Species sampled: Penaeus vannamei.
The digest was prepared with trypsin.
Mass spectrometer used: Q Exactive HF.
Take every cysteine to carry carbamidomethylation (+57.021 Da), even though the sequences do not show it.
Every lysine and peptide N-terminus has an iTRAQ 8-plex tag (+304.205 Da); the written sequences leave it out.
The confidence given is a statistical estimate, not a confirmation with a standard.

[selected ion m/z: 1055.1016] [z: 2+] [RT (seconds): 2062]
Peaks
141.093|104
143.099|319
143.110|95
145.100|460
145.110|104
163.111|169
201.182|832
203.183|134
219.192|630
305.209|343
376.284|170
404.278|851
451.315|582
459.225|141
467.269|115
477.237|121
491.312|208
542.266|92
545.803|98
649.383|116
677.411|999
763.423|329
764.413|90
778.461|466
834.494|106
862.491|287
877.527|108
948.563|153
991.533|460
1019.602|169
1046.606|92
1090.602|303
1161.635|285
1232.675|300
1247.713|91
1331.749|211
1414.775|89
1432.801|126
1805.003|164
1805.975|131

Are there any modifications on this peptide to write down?
No, nothing to report.

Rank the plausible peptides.
VSGTNVEVAAVTPEK
Probability correct: 99%

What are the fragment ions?
305.209 [whole tag], 376.284 [a1], 404.278 [b1], 451.315 [y1], 491.312 [b2], 649.383 [b4], 677.411 [y3], 763.423 [b5], 778.461 [y4], 834.494 [a6], 862.491 [b6], 877.527 [y5], 948.563 [y6], 991.533 [b7], 1019.602 [y7], 1090.602 [b8], 1161.635 [b9], 1232.675 [b10], 1247.713 [y9], 1331.749 [b11], 1414.775 [b12-H2O], 1432.801 [b12]

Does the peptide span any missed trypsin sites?
None were missed.

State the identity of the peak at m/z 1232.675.
The signal at m/z 1232.675 is annotated b10: the first 10 residues (VSGTNVEVAA), charge 1+.

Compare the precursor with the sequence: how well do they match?
The calculated m/z equals 1055.1042; accordingly, the error equals -2.5 ppm.

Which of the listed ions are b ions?
b1, b2, b4, b5, b6, b7, b8, b9, b10, b11 and b12.